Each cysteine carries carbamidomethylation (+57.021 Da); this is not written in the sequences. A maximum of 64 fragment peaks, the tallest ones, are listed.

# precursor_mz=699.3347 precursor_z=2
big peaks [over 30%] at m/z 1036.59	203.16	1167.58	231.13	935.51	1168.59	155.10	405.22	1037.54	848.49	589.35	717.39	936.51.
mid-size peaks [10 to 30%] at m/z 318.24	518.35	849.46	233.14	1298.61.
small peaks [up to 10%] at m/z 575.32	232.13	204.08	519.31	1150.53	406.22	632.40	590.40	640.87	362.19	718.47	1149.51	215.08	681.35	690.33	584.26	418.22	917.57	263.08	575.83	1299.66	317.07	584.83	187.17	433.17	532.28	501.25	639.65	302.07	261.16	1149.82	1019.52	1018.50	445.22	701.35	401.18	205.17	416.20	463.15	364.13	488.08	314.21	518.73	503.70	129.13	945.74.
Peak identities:
y3	261.16
y4	318.24
y5	405.22
y6	518.35
y7	589.35
y8	717.39
y9	848.49
y10	935.51
y11	1036.59
y11²⁺	518.73
y12	1167.58
y12²⁺	584.26
y13	1298.61
b2	231.13
b3	362.19
b4	463.15
b6	681.35
y1-H2O	129.13
y2-NH3	187.17
y6-NH3	501.25
y10-H2O	917.57
y11-H2O	1018.50
y11-NH3	1019.52
y12-H2O	1149.51
y12-NH3	1150.53
y12-H2O²⁺	575.32
b4-H2O	445.22
b5-H2O	532.28
a2	203.16
prec-H2O²⁺	690.33
y5 13C	406.22
y7 13C	590.40
y8 13C	718.47
y9 13C	849.46
y10 13C	936.51
y11 13C	1037.54
y12 13C	1168.59
y13 13C	1299.66
Shortlist: {"VMMTSMQAISGGGK": 0.99}
Mods: none
Theoretical neutral mass: 1396.6513 Da
Mass error: +2.6 ppm
Matched intensity: 82%
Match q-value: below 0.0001
Source protein: aspartate-semialdehyde dehydrogenase (Nmar_1586, A9A604)
Location: 177-190
Organism: Nitrosopumilus maritimus
Measured neutral mass: 1396.655 Da
Stretches of unproven order: G12-K14

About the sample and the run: Sample species: Nitrosopumilus maritimus SCM1. Experimental condition: strain: SCM1; material: whole cells; medium: trace metal clean medium with 1 mM ammonia. Enzyme: trypsin. Instrument | Orbitrap Fusion. Expect fragment mass errors of up to 0.5 m/z.